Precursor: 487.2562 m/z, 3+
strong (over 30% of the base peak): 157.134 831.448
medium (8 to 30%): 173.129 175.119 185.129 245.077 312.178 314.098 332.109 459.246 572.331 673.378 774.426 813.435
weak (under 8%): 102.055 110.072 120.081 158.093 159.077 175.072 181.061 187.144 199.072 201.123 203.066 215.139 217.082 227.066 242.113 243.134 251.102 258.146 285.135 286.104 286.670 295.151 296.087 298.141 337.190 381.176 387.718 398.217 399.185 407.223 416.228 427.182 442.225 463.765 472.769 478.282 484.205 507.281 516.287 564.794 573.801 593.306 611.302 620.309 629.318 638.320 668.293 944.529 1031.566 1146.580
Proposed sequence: ALEDSLGTTLFHR, 99%
Elemental formula: C64H102N18O21
Calculated monoisotopic mass: 1458.7467 Da
Error: +0.1 ppm
Intensity explained: 91%
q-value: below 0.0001
Organism: Paracoccus denitrificans
Measured neutral mass: 1458.747 Da
Residues the ladder does not order: A1-L2
Peak labels: 102.055 (imm E); 110.072 (imm H); 120.081 (imm F); 157.134 (a2); 158.093 (y1-NH3); 159.077 (GT internal); 173.129 (SL-CO internal); 175.072 (DS-CO internal); 175.119 (y1); 185.129 (b2); 187.144 (TL-CO internal); 201.123 (SL internal); 203.066 (DS internal); 215.139 (TL internal); 217.082 (ED-CO internal); 227.066 (ED-H2O internal); 243.134 (LE internal); 245.077 (ED internal); 258.146 (SLG internal); 285.135 (FH internal); 286.670 (y4²⁺); 295.151 (y2-NH3); 312.178 (y2); 314.098 (EDS-H2O internal); 332.109 (EDS internal); 337.190 (y5²⁺); 387.718 (y6²⁺); 398.217 (LFH internal); 407.223 (y7-H2O²⁺); 416.228 (y7²⁺); 442.225 (y3-NH3); 459.246 (y3); 463.765 (y8-H2O²⁺); 472.769 (y8²⁺); 507.281 (y9-H2O²⁺); 516.287 (y9²⁺); 564.794 (y10-H2O²⁺); 572.331 (y4); 573.801 (y10²⁺); 611.302 (b6-H2O); 629.318 (b6); 638.320 (y11²⁺); 673.378 (y5); 774.426 (y6); 813.435 (y7-H2O); 831.448 (y7); 944.529 (y8); 1031.566 (y9)

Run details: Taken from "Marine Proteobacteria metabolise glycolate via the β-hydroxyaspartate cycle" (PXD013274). The sample was sourced from Paracoccus denitrificans PD1222. The sample: strain: PD1222; material: cells; time: mid-exponential phase; extract: SDS lysate, tryptic peptides (SP3). For digestion, trypsin was used. MS used: Q Exactive.